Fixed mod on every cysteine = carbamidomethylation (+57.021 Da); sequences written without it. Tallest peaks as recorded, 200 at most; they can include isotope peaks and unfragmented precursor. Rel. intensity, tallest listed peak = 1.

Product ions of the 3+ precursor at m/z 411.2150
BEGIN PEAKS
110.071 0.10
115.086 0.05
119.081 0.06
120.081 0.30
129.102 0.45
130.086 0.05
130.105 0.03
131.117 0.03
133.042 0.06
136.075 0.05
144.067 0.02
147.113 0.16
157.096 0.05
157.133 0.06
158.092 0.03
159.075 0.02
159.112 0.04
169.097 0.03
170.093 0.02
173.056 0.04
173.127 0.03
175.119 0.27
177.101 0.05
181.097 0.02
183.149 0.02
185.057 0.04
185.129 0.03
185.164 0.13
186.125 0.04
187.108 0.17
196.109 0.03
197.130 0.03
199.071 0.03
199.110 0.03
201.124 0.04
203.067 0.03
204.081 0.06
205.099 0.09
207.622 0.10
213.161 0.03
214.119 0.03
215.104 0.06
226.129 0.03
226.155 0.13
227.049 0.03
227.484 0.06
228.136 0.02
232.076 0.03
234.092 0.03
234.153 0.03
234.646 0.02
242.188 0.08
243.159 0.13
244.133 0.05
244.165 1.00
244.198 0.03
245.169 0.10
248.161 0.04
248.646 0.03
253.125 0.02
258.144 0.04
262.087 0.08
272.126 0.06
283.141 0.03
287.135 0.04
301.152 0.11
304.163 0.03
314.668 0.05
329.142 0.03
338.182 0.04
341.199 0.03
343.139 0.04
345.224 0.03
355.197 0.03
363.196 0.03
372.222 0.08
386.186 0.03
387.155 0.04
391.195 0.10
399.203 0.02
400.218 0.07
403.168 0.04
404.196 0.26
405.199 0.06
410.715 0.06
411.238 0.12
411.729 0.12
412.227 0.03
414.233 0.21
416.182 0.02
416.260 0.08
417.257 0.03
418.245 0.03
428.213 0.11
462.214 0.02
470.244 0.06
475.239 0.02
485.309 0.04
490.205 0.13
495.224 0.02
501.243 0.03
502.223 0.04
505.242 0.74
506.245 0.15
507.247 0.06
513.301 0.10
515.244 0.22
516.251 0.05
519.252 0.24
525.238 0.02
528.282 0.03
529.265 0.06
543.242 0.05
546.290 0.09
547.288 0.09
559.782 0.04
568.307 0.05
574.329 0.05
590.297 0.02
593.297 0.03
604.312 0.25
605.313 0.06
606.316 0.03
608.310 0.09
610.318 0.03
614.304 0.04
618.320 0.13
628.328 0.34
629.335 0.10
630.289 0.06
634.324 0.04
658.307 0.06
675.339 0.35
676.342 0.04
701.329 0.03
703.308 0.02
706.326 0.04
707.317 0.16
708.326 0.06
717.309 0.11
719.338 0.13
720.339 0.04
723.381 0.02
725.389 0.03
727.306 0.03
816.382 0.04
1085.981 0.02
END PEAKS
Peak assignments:
244.165: y2
505.242: y4
129.102: y1-H2O
628.328: b6
404.196: y3
604.312: y5
414.233: b4
147.113: y1
506.245: y4 13C
226.155: y2-H2O
719.338: y6
301.152: internal-KGD
245.169: y2 13C
513.301: b5
629.335: b6 13C
207.622: b4²⁺
242.188: b2
400.218: internal-KGDV
605.313: y5 13C
507.247: y4 13C2
405.199: y3 13C
272.126: internal-GDV
133.042: imm C(cam)
130.086: y1-NH3
314.668: b6²⁺
559.782: y10²⁺
720.339: y6 13C
485.309: a5
701.329: y6-H2O
386.186: y3-H2O
610.318: b6-H2O
248.646: b5-NH3²⁺
355.197: b7-H2O²⁺
199.110: b4-NH3²⁺
130.105: y1-H2O 13C
606.316: y5 13C2
253.125: y4²⁺
Potential peptides:
  IKGDVDVTCPK	high
Calculated monoisotopic mass: 1230.6278 Da
Precursor error: -3.8 ppm
Intensity explained: 44%
Bonds covered: 9 of 10
Source protein: AHNAK nucleoprotein (AHNAK, A0A3Q1NE82)
Position in protein: 2645-2655
Protein's organism: Bos taurus
Observed mass: 1230.623 Da
Residues whose order the peaks leave open: G3-D4

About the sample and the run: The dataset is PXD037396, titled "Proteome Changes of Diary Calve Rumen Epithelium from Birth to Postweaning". Organism of origin: Bos taurus. Experimental condition: strain: Holstein; material: rumen epithelium. Digest: trypsin. The fragmentation method was HCD, and the measurements were made on Q Exactive HF.